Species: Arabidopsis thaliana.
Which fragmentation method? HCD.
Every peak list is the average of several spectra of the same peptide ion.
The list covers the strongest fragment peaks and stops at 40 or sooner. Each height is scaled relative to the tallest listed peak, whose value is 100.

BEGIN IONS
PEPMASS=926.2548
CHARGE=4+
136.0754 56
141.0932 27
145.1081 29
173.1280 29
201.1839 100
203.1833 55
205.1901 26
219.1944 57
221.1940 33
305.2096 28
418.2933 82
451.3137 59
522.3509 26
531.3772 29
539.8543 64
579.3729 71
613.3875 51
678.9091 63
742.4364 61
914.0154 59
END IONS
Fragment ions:
| m/z | ion |
|---|---|
| 451.3137 | y1 +K(+304.21) |
| 522.3509 | y2 +A |
| 579.3729 | y3 +G |
| 742.4364 | y4 +Y |
| 418.2933 | b1 +(+304.21)-I |
| 531.3772 | b2 +I |
| 539.8543 | b4++ +K(+304.21)D |
| 613.3875 | b5++ +F |
| 678.9091 | b6++ +M |
| 914.0154 | b11++ |
| 136.0754 | immonium Y |
| 305.2096 | cleaved tag |
Proposed sequence: (+304.21)-IIK(+304.21)DFMIQGGDFTEGNGTGGISIYGAK(+304.21)
Match probability: 90%
Monoisotopic mass: 3700.9903 Da; Explained intensity: 65%; Protein match: Peptidyl-prolyl cis-trans isomerase CYP20-3, chloroplastic (CYP20-3, P34791); Protein's organism: Arabidopsis thaliana; Stretches of unproven order: K3-D4, I7-D11, F12-I23